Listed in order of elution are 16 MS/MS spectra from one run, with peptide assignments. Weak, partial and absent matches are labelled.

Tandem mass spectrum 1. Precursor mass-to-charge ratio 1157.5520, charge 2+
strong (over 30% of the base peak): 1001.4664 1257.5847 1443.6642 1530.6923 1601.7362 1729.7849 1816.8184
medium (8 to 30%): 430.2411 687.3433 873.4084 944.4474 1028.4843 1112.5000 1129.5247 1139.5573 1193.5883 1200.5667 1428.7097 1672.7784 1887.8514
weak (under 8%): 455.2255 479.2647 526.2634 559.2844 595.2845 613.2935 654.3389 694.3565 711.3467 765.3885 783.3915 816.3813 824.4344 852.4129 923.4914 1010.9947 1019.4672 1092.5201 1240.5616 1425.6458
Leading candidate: VGTPAASGAASWGAQGAGEGAEGPTR at M+1 (0.99)
Modifications: none; Cleavages seen: 18 of 25; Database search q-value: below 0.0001; Taxon: Toxoplasma gondii
Peak identities: 430.24 is y4, 455.23 is PAASGA internal, 479.26 is b6-H2O, 559.28 is y5, 613.29 is y6-NH3, 687.34 is y7, 694.36 is b9-H2O, 765.39 is b10-H2O, 783.39 is b10, 816.38 is y8, 852.41 is b11-H2O, 873.41 is y9, 944.45 is y10, 1001.47 is y11, 1019.47 is y23-H2O 2+, 1028.48 is y23 2+, 1112.50 is y12-NH3, 1129.52 is y12, 1200.57 is y13, 1240.56 is y14-NH3, 1257.58 is y14, 1425.65 is y15-H2O, 1443.66 is y15, 1530.69 is y16, 1601.74 is y17, 1672.78 is y18, 1729.78 is y19, 1816.82 is y20, 1887.85 is y21

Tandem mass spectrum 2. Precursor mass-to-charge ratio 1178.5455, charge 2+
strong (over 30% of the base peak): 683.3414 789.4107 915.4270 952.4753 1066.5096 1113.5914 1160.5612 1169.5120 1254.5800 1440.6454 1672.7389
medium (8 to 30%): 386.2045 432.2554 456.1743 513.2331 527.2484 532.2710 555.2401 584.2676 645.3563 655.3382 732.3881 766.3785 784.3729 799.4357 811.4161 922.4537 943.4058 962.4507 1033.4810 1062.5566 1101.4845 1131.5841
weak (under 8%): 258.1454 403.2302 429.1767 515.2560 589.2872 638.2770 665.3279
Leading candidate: KPGDDAVTMGEGMNYGSLEQQK at M+1 (0.99)
Modifications: none; Cleavages seen: 12 of 21; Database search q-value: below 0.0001; Taxon: Toxoplasma gondii
Peak identities: 258.15 is y2-NH3, 386.20 is y3-NH3, 403.23 is y3, 456.17 is PGDDA internal, 513.23 is b5, 532.27 is y4, 555.24 is PGDDAV internal, 584.27 is b6, 645.36 is y5, 655.34 is a7, 665.33 is b7-H2O, 683.34 is b7, 732.39 is y6, 766.38 is b8-H2O, 789.41 is y7, 915.43 is b9, 952.48 is y8, 1066.51 is y9, 1101.48 is b11, 1169.51 is p-NH3 2+, 1254.58 is y11, 1440.65 is y13, 1672.74 is y15

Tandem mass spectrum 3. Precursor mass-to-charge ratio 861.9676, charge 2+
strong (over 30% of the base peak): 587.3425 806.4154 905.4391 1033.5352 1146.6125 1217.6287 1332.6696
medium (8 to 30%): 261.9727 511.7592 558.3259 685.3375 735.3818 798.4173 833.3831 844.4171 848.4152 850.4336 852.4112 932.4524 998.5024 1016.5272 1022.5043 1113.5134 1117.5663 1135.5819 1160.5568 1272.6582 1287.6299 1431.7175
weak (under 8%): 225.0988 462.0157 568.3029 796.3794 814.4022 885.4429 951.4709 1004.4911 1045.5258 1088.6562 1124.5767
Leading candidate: HSLLFSEHALPLTEK at M+1 (0.70); else anything else (0.30)
Peak identities: 225.10 is b2, 511.76 is b9 2+, 568.30 is b10 2+, 587.34 is y5, 814.40 is b7, 951.47 is b8, 1004.49 is b9-H2O, 1022.50 is b9, 1117.57 is b10-H2O, 1124.58 is y10, 1135.58 is b10

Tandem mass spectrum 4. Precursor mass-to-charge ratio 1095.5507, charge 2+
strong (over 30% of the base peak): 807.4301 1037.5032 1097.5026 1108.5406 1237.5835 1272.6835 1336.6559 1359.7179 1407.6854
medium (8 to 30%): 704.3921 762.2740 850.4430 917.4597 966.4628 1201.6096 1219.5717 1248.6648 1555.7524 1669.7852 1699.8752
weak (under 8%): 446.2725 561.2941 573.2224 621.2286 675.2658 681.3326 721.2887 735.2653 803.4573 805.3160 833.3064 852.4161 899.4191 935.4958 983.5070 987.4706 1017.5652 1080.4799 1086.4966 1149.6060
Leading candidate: SEVSSPSGVSPSADVVSALAASGK at M+1 (0.85); else anything else (0.15)
Modifications: none; Cleavages seen: 6 of 23; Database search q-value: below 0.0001
Peak identities: 704.39 is y8, 803.46 is y9, 850.44 is y19 2+, 899.42 is b10-H2O, 1017.57 is y11, 1272.68 is y14, 1359.72 is y15, 1699.88 is y19

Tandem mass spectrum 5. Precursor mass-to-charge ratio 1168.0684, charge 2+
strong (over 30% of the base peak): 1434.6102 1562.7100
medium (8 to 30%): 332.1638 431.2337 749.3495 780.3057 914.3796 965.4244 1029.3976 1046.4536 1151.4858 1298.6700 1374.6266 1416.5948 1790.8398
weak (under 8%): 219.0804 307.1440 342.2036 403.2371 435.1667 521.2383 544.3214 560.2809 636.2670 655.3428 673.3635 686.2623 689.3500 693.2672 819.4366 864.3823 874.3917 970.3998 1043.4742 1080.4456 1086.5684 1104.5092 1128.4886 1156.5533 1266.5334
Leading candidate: SMLVIEVKPADADTDLDDVC(+57.02)K at M+1 (0.99)
Modifications: carbamidomethylation on C20; Cleavages seen: 16 of 20; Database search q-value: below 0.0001; Taxon: Toxoplasma gondii
Peak identities: 219.08 is b2, 307.14 is y2, 332.16 is b3, 342.20 is VIE internal, 403.24 is a4, 431.23 is b4, 521.24 is y4, 544.32 is b5, 636.27 is y5, 655.34 is b6-H2O, 673.36 is b6, 749.35 is y6, 864.38 is y7, 965.42 is y8, 1080.45 is y9, 1151.49 is y10, 1266.53 is y11, 1416.59 is y13-H2O, 1434.61 is y13, 1562.71 is y14, 1790.84 is y16

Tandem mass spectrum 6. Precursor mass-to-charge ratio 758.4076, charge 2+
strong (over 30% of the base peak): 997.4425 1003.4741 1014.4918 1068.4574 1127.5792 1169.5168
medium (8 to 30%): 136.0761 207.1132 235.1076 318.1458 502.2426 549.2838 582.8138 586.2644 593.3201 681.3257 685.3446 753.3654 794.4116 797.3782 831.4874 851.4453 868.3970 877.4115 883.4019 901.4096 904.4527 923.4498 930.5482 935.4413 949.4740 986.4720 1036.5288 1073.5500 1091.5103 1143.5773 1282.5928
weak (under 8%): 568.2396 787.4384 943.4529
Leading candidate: YGIN(+0.98)HVTDLIEIK (0.95)
Modifications: deamidation on N4; Error: +1.7 ppm; Cleavages seen: 5 of 12; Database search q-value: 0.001; Taxon: Toxoplasma gondii
Peak identities: 136.08 is imm Y, 582.81 is y10-H2O 2+, 586.26 is b5, 831.49 is y7, 883.40 is b8-H2O, 901.41 is b8, 930.55 is y8, 1014.49 is b9, 1127.58 is b10

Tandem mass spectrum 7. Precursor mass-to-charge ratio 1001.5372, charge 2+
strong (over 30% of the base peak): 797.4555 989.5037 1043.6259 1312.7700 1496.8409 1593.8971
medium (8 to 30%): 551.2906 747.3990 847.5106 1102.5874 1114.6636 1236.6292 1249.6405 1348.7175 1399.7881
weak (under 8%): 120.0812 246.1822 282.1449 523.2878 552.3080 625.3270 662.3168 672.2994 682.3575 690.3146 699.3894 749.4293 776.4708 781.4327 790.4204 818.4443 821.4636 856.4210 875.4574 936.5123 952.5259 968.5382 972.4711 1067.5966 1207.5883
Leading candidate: FSSSPPSPTAPVAGNLFVVK (0.90)
Modifications: none; Error: +1.4 ppm; Cleavages seen: 9 of 19; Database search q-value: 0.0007; Taxon: Toxoplasma gondii
Peak identities: 120.08 is imm F, 246.18 is y2, 282.14 is SPP internal, 662.32 is a7, 672.30 is b7-H2O, 690.31 is b7, 776.47 is y7, 797.46 is y16 2+, 847.51 is y8, 1043.63 is y10, 1114.66 is y11, 1312.77 is y13, 1399.79 is y14, 1496.84 is y15, 1593.90 is y16

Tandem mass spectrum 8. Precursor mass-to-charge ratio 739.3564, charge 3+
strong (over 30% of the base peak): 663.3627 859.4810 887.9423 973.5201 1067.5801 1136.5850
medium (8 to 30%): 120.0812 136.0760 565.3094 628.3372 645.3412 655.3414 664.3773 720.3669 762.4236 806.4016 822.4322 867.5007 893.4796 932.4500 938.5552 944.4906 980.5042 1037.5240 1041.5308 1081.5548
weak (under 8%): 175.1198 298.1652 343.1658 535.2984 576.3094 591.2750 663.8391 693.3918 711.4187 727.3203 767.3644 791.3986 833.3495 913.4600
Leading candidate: IMSSGNNEVFYNPVQVFNR at M+1 (0.60); else IMSSGNN(+0.98)EVFYNPVQVFNR (0.15); else IMSSGN(+0.98)NEVFYNPVQVFNR (0.15)
The extra dalton could be deamidation or an isotope peak.
Taxon: Toxoplasma gondii
Peak identities, assuming the first: 120.08 is imm F, 136.08 is imm Y, 175.12 is y1, 535.30 is y4, 663.36 is y5, 762.42 is y6, 833.35 is b8, 859.48 is y7, 973.52 is y8, 1136.59 is y9

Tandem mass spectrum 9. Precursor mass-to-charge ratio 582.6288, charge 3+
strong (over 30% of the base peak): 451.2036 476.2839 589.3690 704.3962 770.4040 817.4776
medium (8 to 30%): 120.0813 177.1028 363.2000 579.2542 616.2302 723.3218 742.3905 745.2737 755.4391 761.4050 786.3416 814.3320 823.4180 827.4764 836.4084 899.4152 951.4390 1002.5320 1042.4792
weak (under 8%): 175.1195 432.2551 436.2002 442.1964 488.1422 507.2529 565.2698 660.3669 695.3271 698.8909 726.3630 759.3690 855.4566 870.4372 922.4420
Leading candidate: GFGSDKEAILDIITSR plus an aluminium ion in place of three protons (+23.958 Da), site not determined (0.90)
Taxon: Homo sapiens
Peak identities: 120.08 is imm F, 175.12 is y1, 177.10 is a2, 363.20 is y3, 476.28 is y4, 488.14 is b5, 579.25 is b11 2+, 589.37 is y5, 616.23 is b6, 704.40 is y6, 745.27 is b7, 817.48 is y7, 836.41 is y15-NH3 2+, 1042.48 is b10

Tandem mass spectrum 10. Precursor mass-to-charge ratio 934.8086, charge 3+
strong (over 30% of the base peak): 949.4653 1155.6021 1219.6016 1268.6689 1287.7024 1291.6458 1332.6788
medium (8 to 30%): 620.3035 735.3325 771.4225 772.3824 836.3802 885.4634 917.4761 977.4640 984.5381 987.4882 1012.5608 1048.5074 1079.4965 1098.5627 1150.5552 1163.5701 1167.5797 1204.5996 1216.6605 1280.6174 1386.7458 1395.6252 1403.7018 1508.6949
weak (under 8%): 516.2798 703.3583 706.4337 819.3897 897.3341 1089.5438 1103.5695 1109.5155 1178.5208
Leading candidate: LQSGC(+57.02)VDQSFGVHVAGFAGLPATVVER at M+1 (0.60); else anything else (0.40)
Peak identities: 771.42 is y7, 1012.56 is y10, 1150.56 is b23 2+, 1216.66 is y12, 1280.62 is y25 2+, 1287.70 is y13, 1386.75 is y14

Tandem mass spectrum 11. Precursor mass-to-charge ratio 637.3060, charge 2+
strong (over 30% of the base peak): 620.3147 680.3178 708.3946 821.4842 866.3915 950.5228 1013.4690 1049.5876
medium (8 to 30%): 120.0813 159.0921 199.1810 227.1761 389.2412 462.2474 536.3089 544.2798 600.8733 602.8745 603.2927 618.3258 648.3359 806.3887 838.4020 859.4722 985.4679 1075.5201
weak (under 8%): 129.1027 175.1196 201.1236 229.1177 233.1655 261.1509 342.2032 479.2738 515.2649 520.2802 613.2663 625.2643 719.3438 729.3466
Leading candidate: GHGPLW(+31.99)WFIE (0.35); else anything else (0.65)
Peak identities: 120.08 is imm F, 159.09 is imm W, 462.25 is b5, 680.32 is b6, 838.40 is a7, 866.39 is b7, 985.47 is a8, 1013.47 is b8

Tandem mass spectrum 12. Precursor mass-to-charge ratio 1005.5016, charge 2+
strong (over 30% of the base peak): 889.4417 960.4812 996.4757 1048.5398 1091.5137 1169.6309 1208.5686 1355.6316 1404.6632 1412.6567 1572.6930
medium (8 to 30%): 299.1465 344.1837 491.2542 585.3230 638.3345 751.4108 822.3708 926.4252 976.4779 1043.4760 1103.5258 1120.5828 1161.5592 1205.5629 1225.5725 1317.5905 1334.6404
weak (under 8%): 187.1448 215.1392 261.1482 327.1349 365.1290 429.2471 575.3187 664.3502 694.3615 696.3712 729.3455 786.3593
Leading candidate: TLEFLAQNMADQAELWK at M+2 (0.99)
Modifications: none; Cleavages seen: 9 of 16; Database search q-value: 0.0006; Taxon: Toxoplasma gondii
Peak identities: 187.14 is a2, 215.14 is b2, 344.18 is b3, 429.25 is y3-NH3, 491.25 is b4, 575.32 is y4, 889.44 is y7, 960.48 is y8, 1091.51 is y9, 1205.56 is y10, 1404.66 is y12

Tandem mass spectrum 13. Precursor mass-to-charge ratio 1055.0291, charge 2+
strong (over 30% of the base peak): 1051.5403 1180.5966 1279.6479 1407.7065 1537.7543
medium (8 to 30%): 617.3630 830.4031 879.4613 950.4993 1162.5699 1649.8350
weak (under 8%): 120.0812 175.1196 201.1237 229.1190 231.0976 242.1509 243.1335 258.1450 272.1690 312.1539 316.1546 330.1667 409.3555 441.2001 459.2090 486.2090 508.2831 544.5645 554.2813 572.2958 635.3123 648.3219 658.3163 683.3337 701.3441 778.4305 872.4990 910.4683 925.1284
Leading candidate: LDTELEQVETAFDSELLR at M+1 (0.99)
Modifications: none; Cleavages seen: 12 of 17; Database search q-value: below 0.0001; Taxon: Toxoplasma gondii
Peak identities: 120.08 is imm F, 175.12 is y1, 201.12 is a2, 229.12 is b2, 231.10 is TE internal, 243.13 is EL internal, 312.15 is b3-H2O, 330.17 is b3, 441.20 is b4-H2O, 459.21 is b4, 554.28 is b5-H2O, 572.30 is b5, 617.36 is y5, 683.33 is b6-H2O, 701.34 is b6, 879.46 is y7, 910.47 is b8-H2O, 950.50 is y8, 1051.54 is y9, 1162.57 is y10-H2O, 1180.60 is y10, 1279.65 is y11, 1407.71 is y12, 1649.84 is y14

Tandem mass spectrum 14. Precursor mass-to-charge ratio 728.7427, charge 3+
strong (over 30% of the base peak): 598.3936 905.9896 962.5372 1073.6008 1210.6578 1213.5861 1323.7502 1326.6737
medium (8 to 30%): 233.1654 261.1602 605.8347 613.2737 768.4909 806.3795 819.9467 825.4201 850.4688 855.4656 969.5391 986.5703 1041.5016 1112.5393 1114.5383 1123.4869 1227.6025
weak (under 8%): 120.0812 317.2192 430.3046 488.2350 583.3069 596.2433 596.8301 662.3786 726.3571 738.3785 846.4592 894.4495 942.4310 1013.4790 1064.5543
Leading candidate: FLITATDVIHSW(+31.99)AVPALGIK (0.90)
Modifications: dioxidation on W12; Error: +3.3 ppm; Cleavages seen: 11 of 19; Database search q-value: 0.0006; Taxon: Toxoplasma gondii
Peak identities: 120.08 is imm F, 233.17 is a2, 261.16 is b2, 317.22 is y3, 430.30 is y4, 596.83 is y11-H2O 2+, 598.39 is y6, 605.83 is y11 2+, 662.38 is y12 2+, 819.95 is y15 2+, 846.46 is y16-H2O 2+, 855.47 is y16 2+, 905.99 is y17 2+, 962.54 is y18 2+, 969.54 is y9-NH3, 986.57 is y9, 1073.60 is y10, 1210.66 is y11, 1323.75 is y12

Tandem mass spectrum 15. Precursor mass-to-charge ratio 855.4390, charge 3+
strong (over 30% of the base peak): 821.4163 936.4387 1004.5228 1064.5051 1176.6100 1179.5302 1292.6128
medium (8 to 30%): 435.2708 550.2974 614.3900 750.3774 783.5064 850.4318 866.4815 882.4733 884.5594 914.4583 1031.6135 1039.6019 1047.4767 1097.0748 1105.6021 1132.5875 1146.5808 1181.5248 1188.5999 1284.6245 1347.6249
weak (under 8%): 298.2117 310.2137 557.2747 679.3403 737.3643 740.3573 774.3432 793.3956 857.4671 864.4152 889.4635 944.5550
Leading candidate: unknown

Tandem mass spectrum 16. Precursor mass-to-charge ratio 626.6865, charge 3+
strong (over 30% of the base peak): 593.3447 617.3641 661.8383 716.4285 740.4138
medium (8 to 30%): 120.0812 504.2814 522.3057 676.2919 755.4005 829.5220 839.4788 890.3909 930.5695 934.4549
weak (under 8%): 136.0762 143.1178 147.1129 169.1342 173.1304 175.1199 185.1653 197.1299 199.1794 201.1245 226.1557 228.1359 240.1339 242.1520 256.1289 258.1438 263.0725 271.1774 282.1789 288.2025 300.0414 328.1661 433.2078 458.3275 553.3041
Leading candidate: IQTVSSSPFTLVLESLR at M+1 (0.99)
Modifications: none; Cleavages seen: 8 of 16; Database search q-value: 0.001; Taxon: Toxoplasma gondii
Peak identities: 120.08 is imm F, 175.12 is y1, 242.15 is b2, 271.18 is y2-NH3, 288.20 is y2, 433.21 is SPFT internal, 504.28 is y4, 617.36 is y5, 716.43 is y6, 829.52 is y7, 930.57 is y8

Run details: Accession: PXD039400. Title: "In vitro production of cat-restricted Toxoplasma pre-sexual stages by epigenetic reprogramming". The study's record names Homo sapiens and Toxoplasma gondii RH. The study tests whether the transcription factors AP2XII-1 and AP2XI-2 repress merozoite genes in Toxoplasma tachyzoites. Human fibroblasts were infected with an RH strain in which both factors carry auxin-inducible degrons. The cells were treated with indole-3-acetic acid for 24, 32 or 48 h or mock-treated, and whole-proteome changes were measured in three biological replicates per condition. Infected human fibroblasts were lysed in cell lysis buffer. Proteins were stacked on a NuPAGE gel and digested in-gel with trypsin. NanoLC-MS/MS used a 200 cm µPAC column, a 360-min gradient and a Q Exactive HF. Sample conditions: strain: RH AP2XII-1 mAID / AP2XI-2 mAID; material: infected human foreskin fibroblast cells; genotype: AP2XII-1 and AP2XI-2 conditional double knockdown (auxin-inducible degron); treatment: indole-3-acetic acid (AP2 depletion); time: 48 h; medium: DMEM with 10% fetal bovine serum. Peptides were produced with trypsin as the protease. MS instrument: Q Exactive HF.